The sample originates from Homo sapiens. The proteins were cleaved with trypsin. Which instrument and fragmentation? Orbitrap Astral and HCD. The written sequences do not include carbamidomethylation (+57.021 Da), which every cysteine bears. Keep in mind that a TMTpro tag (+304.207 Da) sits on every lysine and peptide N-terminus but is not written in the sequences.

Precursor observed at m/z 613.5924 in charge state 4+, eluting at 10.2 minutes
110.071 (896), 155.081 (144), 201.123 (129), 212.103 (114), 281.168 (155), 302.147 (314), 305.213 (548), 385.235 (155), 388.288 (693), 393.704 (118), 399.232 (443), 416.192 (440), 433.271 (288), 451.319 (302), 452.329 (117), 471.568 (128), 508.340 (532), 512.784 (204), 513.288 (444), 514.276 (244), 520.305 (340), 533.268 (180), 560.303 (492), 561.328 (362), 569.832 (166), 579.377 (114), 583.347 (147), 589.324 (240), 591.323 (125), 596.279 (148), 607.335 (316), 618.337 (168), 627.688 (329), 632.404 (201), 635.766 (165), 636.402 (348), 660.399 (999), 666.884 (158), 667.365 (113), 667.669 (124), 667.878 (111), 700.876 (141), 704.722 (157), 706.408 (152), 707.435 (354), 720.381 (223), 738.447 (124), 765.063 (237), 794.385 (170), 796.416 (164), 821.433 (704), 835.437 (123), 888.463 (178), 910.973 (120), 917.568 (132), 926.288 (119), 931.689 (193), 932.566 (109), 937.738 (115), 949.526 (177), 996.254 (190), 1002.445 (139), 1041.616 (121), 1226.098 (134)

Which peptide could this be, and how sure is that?
SQSVDINAPGFNPLAGAGK, 99%

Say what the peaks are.
451.319  y1
508.340  y2
579.377  y3
636.402  y4
707.435  y5
917.568  y7
666.884  y11++
520.305  b2
607.335  b3
706.408  b4
821.433  b5
589.324  b3-H2O
416.192  internal PGFN
305.213  whole tag